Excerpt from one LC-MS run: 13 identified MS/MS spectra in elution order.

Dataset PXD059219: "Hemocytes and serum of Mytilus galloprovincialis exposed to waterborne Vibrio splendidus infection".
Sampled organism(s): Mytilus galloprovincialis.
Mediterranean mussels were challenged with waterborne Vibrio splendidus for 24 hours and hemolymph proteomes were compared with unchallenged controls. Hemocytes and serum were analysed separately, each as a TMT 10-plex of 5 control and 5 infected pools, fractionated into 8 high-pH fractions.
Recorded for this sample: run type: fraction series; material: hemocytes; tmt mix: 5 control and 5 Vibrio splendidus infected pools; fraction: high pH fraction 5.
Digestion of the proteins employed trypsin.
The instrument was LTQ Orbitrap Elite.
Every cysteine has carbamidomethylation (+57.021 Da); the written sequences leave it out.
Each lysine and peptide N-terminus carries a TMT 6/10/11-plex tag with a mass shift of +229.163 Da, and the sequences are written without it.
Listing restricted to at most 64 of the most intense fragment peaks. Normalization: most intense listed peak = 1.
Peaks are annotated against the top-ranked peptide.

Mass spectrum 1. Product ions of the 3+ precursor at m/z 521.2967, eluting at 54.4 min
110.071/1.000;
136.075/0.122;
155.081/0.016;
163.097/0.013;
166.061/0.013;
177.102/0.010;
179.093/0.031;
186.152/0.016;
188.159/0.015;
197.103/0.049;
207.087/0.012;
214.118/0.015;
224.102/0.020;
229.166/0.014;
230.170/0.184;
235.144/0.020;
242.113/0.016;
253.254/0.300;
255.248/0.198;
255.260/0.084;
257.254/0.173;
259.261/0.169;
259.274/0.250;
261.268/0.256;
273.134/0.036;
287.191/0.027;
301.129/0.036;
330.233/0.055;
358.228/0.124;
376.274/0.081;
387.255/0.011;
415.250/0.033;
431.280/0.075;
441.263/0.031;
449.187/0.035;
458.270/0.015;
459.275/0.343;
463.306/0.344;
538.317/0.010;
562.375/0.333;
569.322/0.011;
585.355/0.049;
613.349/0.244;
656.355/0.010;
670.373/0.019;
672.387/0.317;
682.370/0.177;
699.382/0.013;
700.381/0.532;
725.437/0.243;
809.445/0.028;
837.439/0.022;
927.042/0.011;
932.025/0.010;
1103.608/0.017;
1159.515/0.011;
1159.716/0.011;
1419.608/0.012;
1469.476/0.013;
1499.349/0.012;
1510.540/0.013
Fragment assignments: 376.27 = y1 +K | 463.31 = y2 +S | 562.38 = y3 +V | 725.44 = y4 +Y | 1103.61 = y8 | 287.19 = b1 +G | 358.23 = b2 +A | 459.28 = b3 +T | 613.35 = b5 +PG | 700.38 = b6 +S | 837.44 = b7 +H | 441.26 = b3-H2O | 538.32 = b4-H2O | 682.37 = b6-H2O | 330.23 = a2 | 431.28 = a3 | 585.36 = a5 | 672.39 = a6 | 809.45 = a7 | 155.08 = int(PG) | 224.10 = int(PGS-H2O) | 242.11 = int(PGS) | 273.13 = int(HY-CO) | 301.13 = int(HY) | 110.07 = imm H | 136.08 = imm Y | 230.17 = intact tag
Interpretation: GATPGSHYVSK
Probability: 0.99
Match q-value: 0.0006; Protein: Heterogeneous nuclear ribonucleoprotein F/H (MGAL_10B079349, A0A8B6DV60)

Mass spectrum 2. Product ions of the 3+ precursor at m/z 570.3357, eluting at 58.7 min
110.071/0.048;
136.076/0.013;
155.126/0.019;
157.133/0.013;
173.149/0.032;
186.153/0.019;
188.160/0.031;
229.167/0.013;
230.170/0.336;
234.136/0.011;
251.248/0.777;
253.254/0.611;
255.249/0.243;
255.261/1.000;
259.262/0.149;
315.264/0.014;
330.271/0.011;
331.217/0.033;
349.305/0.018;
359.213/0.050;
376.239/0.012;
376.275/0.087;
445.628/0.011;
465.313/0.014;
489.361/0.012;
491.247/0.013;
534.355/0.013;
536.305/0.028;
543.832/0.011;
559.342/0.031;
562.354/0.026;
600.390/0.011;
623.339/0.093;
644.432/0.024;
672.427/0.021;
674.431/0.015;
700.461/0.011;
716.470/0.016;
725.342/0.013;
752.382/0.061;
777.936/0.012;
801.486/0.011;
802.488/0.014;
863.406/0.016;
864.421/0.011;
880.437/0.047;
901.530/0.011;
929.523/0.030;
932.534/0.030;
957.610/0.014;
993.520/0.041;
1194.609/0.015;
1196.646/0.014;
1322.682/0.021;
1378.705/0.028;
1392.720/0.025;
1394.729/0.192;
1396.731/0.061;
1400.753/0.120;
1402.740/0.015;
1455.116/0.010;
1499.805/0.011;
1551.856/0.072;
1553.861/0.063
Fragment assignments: 376.28 = y1 +K | 536.31 = y2 +C | 623.34 = y3 +S | 752.38 = y4 +E | 880.44 = y5 +Q | 993.52 = y6 +L | 359.21 = b1 +E | 716.47 = b2 +K | 957.61 = b4 +LQ | 543.83 = b5++ +E | 863.41 = y5-NH3 | 331.22 = a1 | 230.17 = intact tag
Interpretation: EKLQESCK
Probability: 0.90
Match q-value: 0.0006; Protein: Spectrin alpha (MGAL_10B045158, A0A8B6D810)

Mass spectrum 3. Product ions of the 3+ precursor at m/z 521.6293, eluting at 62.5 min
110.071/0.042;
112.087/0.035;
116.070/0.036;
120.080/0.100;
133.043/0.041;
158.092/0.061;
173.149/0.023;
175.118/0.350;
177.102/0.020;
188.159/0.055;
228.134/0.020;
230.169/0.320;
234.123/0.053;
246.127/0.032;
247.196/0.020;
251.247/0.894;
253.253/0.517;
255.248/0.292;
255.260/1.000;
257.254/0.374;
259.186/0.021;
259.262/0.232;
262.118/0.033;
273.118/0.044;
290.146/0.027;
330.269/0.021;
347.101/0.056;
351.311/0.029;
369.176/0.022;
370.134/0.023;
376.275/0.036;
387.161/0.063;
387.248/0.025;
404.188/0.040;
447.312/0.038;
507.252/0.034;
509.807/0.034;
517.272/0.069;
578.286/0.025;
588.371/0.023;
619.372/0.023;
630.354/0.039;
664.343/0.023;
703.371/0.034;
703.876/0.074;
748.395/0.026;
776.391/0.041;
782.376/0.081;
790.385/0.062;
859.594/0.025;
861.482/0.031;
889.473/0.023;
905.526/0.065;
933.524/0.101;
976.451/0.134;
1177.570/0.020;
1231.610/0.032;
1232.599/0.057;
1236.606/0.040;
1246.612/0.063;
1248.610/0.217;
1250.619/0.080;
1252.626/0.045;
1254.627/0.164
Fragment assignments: 175.12 = y1 +R | 290.15 = y2 +D | 404.19 = y3 +N | 517.27 = y4 +I | 630.35 = y5 +I | 790.39 = y6 +C | 976.45 = y8 +GE | 387.25 = b3++ +KGE | 933.52 = b4 +C | 158.09 = y1-NH3 | 273.12 = y2-NH3 | 387.16 = y3-NH3 | 905.53 = a4 | 112.09 = imm R-NH3 | 133.04 = imm C(cam) | 230.17 = intact tag
Interpretation: KGECIINDR
Probability: 0.99
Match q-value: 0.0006; Protein: Metalloendopeptidase (MGAL_10B038792, A0A8B6CNH6)

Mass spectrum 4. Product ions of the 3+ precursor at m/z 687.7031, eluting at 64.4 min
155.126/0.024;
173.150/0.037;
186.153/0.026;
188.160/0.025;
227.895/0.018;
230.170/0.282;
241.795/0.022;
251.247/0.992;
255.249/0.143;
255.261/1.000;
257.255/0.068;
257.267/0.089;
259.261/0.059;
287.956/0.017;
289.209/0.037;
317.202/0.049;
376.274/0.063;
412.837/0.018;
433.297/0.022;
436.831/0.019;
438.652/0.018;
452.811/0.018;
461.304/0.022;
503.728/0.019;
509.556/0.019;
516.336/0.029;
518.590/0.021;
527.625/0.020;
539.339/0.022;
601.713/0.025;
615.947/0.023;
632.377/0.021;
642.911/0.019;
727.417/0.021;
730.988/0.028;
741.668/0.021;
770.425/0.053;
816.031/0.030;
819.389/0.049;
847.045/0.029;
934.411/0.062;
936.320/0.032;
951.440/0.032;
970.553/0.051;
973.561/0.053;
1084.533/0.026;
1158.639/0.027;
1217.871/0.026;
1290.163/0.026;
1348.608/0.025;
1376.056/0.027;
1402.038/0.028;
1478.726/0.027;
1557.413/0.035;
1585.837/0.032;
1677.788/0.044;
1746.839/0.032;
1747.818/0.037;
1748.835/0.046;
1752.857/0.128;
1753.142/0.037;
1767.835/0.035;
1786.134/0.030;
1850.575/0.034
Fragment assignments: 376.27 = y1 +K | 539.34 = y2 +Y | 770.43 = y5 +GSS | 317.20 = b1 +S | 819.39 = b5 | 934.41 = b6 +D | 289.21 = a1 | 516.34 = a3 | 230.17 = intact tag
Interpretation: SQVCDDKGSSYK
Probability: 0.90
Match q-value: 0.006; Protein: Transforming growth factor-beta-induced protein (MGAL_10B071309, A0A8B6C1U1)

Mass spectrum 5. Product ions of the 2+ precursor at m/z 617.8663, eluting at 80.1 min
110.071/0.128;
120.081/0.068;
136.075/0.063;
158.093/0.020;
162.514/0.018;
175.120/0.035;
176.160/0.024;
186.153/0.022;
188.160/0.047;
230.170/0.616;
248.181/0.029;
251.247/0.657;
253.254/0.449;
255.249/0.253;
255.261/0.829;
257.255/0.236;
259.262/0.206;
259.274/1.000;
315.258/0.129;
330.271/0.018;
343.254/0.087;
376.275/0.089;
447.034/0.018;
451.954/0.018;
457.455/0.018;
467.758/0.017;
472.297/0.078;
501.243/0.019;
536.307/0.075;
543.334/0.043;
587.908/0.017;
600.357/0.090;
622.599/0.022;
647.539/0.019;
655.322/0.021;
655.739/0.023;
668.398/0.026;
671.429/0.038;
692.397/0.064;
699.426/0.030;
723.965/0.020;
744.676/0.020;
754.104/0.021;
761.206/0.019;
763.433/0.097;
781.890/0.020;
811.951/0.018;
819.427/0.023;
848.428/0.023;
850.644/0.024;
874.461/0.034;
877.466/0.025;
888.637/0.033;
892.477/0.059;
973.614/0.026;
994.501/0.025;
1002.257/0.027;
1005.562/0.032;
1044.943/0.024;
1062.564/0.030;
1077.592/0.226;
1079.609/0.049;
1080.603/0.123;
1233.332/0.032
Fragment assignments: 376.28 = y1 +K | 536.31 = y2 +C | 692.40 = y4 +GV | 763.43 = y5 +A | 892.48 = y6 +E | 343.25 = b1 +I | 472.30 = b2 +E | 543.33 = b3 +A | 600.36 = b4 +G | 699.43 = b5 +V | 874.46 = y6-H2O | 315.26 = a1 | 671.43 = a5 | 230.17 = intact tag
Interpretation: IEAGVCK
Probability: 0.90
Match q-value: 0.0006

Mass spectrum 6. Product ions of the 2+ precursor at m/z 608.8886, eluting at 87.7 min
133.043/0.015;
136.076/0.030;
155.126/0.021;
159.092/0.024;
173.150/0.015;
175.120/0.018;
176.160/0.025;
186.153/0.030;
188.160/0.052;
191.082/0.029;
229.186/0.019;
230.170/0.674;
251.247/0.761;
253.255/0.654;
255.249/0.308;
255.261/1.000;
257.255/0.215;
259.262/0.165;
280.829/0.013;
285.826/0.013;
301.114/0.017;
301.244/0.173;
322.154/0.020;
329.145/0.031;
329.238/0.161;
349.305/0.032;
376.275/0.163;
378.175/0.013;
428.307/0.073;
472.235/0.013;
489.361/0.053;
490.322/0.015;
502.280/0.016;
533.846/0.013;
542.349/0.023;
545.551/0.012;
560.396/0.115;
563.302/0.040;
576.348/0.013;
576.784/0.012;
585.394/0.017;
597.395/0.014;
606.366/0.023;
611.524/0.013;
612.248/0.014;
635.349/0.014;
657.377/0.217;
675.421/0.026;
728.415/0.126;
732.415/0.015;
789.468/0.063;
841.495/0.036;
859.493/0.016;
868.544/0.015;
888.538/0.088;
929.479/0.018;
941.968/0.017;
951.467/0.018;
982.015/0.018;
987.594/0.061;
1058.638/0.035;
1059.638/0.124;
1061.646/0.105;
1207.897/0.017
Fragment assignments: 376.28 = y1 +K | 489.36 = y2 +L | 560.40 = y3 +A | 675.42 = y4 +D | 789.47 = y5 +N | 888.54 = y6 +V | 329.24 = b1 +V | 428.31 = b2 +V | 542.35 = b3 +N | 657.38 = b4 +D | 728.42 = b5 +A | 841.50 = b6 +L | 301.24 = a1 | 301.11 = int(NDA) | 329.15 = int(VND) | 230.17 = intact tag
Interpretation: VVNDALK
Probability: 0.99
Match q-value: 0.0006; Protein: Alpha-mannosidase (MGAL_10B028265, A0A8B6FCA2)

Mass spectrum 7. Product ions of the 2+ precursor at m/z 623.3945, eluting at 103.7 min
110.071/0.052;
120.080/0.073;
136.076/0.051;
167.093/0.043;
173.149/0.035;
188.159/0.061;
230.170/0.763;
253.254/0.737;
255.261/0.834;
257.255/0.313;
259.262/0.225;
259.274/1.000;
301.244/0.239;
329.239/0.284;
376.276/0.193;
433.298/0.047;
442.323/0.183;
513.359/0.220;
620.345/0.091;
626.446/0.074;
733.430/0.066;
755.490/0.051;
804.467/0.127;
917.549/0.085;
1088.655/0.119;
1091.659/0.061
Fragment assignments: 376.28 = y1 +K | 620.35 = y3 +ED | 733.43 = y4 +I | 804.47 = y5 +A | 917.55 = y6 +I | 329.24 = b1 +V | 442.32 = b2 +I | 513.36 = b3 +A | 626.45 = b4 +I | 755.49 = b5 +E | 301.24 = a1 | 230.17 = intact tag
Interpretation: VIAIEDK
Probability: 0.99
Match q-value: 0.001; Protein: Uncharacterized protein (MGAL_10B019395, A0A8B6FC52)

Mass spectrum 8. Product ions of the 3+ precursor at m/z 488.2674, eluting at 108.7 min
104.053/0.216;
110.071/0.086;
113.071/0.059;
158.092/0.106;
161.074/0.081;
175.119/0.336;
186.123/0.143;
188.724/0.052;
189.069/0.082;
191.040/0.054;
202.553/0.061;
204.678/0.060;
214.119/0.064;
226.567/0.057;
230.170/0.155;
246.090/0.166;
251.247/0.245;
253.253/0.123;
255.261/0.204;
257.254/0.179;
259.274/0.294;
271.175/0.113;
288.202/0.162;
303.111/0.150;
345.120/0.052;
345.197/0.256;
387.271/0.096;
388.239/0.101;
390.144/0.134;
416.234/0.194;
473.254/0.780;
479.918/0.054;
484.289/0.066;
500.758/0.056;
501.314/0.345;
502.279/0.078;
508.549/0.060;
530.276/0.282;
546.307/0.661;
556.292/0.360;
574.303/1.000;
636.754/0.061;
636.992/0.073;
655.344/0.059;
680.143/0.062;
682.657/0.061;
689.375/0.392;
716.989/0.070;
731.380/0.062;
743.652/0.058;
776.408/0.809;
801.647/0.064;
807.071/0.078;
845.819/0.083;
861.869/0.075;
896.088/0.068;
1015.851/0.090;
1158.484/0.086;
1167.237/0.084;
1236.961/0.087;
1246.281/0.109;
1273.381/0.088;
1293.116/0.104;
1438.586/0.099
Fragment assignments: 175.12 = y1 +R | 288.20 = y2 +L | 387.27 = y3 +V | 501.31 = y4 +N | 689.38 = y6 +GM | 776.41 = y7 +S | 345.20 = b1 +D | 416.23 = b2 +A | 473.25 = b3 +G | 574.30 = b4 +T | 158.09 = y1-NH3 | 271.18 = y2-NH3 | 484.29 = y4-NH3 | 556.29 = b4-H2O | 388.24 = a2 | 546.31 = a4 | 161.07 = int(GM-CO) | 186.12 = int(NV-CO) | 189.07 = int(GM) | 214.12 = int(NV) | 246.09 = int(MN) | 303.11 = int(GMN) | 390.14 = int(SGMN) | 104.05 = imm M | 230.17 = intact tag
Interpretation: DAGTISGMNVLR
Probability: 0.99
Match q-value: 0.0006

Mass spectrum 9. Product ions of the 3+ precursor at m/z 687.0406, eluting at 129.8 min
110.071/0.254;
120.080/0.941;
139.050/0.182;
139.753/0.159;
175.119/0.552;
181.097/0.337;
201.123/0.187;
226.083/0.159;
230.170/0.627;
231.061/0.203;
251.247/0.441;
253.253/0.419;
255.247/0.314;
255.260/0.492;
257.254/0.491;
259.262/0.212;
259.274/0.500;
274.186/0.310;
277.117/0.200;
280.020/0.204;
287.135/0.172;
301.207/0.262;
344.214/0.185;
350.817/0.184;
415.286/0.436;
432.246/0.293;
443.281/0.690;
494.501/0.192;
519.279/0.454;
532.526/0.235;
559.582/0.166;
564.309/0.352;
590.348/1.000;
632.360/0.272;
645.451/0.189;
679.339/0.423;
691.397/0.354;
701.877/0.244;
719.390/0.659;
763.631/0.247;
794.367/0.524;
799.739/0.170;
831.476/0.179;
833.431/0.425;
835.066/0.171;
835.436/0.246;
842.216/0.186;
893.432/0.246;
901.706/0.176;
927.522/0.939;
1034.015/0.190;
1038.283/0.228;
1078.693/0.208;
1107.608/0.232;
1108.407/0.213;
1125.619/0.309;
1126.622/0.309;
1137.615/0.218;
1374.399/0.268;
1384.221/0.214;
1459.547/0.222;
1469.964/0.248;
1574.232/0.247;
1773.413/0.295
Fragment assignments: 175.12 = y1 +R | 274.19 = y2 +V | 927.52 = y8 | 1125.62 = y10 +PT | 344.21 = b2 +GG | 443.28 = b3 +V | 590.35 = b4 +F | 719.39 = b5 +E | 833.43 = b6 +N | 1107.61 = y10-H2O | 415.29 = a3 | 691.40 = a5 | 120.08 = imm F | 230.17 = intact tag | 1126.62 = y10 isotope
Interpretation: GGVFENTPTPSLQVEVR
Probability: 0.99
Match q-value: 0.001; Protein: LIM zinc-binding domain-containing protein (MGAL_10B005440, A0A8B6GV25)

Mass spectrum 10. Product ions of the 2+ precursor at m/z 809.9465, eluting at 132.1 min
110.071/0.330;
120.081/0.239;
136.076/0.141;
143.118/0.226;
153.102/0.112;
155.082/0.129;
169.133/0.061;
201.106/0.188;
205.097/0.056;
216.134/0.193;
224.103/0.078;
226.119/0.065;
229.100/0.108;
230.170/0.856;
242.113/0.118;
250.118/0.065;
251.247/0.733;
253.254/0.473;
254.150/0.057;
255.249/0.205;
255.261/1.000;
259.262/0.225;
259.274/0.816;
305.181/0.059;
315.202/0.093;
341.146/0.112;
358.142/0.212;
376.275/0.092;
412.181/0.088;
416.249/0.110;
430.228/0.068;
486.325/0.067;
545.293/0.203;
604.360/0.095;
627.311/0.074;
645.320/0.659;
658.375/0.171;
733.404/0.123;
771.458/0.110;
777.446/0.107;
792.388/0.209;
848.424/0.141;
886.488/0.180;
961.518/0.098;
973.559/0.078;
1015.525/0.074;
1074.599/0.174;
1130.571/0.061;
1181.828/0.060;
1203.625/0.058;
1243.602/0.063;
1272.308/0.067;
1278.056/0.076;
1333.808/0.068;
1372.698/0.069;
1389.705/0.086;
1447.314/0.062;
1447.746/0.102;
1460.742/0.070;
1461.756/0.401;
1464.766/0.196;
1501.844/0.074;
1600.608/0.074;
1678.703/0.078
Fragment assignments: 376.28 = y1 +K | 604.36 = y3 +NN | 733.40 = y4 +E | 848.42 = y5 +D | 961.52 = y6 +L | 1074.60 = y7 +L | 1203.63 = y8 +E | 416.25 = b1 +W | 545.29 = b2 +E | 658.38 = b3 +L | 771.46 = b4 +L | 886.49 = b5 +D | 1015.53 = b6 +E | 1243.60 = b8 +NN | 230.17 = intact tag
Interpretation: WELLDENNK
Probability: 0.90
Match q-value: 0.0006; Protein: Niemann-Pick C2 protein (MGAL_10B001793, A0A8B6F0S7)

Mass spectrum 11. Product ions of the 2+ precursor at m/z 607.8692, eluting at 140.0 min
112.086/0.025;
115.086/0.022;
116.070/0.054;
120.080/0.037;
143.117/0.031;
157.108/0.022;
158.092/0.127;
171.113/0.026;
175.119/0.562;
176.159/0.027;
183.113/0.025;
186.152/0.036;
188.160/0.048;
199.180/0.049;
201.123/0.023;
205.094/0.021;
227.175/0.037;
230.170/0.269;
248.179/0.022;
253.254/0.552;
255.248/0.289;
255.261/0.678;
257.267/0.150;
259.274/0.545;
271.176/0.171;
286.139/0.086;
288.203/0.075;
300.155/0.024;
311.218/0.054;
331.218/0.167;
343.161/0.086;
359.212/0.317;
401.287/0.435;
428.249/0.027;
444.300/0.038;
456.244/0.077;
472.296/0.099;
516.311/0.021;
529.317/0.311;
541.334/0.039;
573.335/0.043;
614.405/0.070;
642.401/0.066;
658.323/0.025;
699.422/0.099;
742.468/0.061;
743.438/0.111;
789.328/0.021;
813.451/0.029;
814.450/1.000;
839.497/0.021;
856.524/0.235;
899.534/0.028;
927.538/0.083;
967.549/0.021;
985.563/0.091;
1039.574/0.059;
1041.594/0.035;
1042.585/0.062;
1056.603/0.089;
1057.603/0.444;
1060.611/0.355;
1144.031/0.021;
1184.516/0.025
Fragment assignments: 175.12 = y1 +R | 288.20 = y2 +L | 401.29 = y3 +I | 516.31 = y4 +D | 573.34 = y5 +G | 743.44 = y7 +GL | 856.52 = y8 +L | 359.21 = b1 +E | 472.30 = b2 +L | 529.32 = b3 +G | 642.40 = b4 +L | 699.42 = b5 +G | 814.45 = b6 +D | 927.54 = b7 +I | 157.11 = y1-H2O | 158.09 = y1-NH3 | 271.18 = y2-NH3 | 839.50 = y8-NH3 | 331.22 = a1 | 444.30 = a2 | 614.41 = a4 | 899.53 = a7 | 143.12 = int(LG-CO) | 171.11 = int(LG) | 199.18 = int(IL-CO) | 227.18 = int(IL) | 286.14 = int(LGD) | 343.16 = int(GLGD) | 112.09 = imm R-NH3 | 230.17 = intact tag
Interpretation: ELGLGDILR
Probability: 0.99
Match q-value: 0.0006; Protein: Purine nucleoside phosphorylase (MGAL_10B042013, A0A8B6BZ66)

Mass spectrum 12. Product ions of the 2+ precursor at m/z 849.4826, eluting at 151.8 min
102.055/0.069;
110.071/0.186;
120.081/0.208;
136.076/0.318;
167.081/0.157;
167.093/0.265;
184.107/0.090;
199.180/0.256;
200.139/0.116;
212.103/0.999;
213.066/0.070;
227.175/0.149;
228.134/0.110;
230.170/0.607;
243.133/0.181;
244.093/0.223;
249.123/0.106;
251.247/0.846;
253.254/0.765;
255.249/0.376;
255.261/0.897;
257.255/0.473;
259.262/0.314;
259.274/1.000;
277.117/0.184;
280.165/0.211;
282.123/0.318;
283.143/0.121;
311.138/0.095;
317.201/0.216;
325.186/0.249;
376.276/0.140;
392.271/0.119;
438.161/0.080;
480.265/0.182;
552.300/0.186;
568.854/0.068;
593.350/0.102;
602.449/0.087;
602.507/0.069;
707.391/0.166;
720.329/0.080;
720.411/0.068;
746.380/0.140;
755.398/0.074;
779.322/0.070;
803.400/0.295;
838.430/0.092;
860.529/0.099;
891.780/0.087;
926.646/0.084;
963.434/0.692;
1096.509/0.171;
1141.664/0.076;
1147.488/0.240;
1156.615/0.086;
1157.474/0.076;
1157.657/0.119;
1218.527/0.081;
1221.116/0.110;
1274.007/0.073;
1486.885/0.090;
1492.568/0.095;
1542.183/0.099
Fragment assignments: 376.28 = y1 +K | 602.45 = y3 +IL | 860.53 = y5 +EE | 317.20 = b1 +S | 480.27 = b2 +Y | 593.35 = b3 +L | 707.39 = b4 +N | 838.43 = b5 +M | 1096.51 = b7 +EE | 102.06 = imm E | 136.08 = imm Y | 230.17 = intact tag
Interpretation: SYLNMEEILK
Probability: 0.90
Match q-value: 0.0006; Protein: Propionyl-CoA carboxylase alpha chain, mitochondrial (MGAL_10B025747, A0A8B6EHM7)

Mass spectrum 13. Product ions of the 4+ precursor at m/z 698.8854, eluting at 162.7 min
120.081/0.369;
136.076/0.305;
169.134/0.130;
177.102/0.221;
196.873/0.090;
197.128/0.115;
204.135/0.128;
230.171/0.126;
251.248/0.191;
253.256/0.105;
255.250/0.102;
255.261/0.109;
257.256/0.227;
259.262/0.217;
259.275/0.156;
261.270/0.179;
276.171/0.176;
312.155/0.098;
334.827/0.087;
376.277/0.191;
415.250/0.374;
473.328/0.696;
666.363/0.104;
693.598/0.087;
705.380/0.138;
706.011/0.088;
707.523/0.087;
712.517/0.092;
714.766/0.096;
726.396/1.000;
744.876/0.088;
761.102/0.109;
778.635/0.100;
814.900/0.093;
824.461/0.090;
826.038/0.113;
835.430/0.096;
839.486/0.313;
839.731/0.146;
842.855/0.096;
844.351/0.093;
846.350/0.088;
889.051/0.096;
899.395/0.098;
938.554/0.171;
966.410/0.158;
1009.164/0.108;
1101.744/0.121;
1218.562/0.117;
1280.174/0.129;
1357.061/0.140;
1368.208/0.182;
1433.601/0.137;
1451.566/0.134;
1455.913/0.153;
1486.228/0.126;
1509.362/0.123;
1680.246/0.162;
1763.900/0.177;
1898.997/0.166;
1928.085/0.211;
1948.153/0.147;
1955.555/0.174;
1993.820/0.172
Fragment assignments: 376.28 = y1 +K | 473.33 = y2 +P | 415.25 = b2 +AN | 726.40 = b5 +PVD | 839.49 = b6 +L | 938.55 = b7 +V | 312.16 = int(PVD) | 136.08 = imm Y | 230.17 = intact tag
Interpretation: ANPVDLVPVSETEIQATYYPK
Probability: 0.90
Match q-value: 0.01; Protein: Calponin-homology (CH) domain-containing protein (MGAL_10B092334B, A0A8B6CEG0)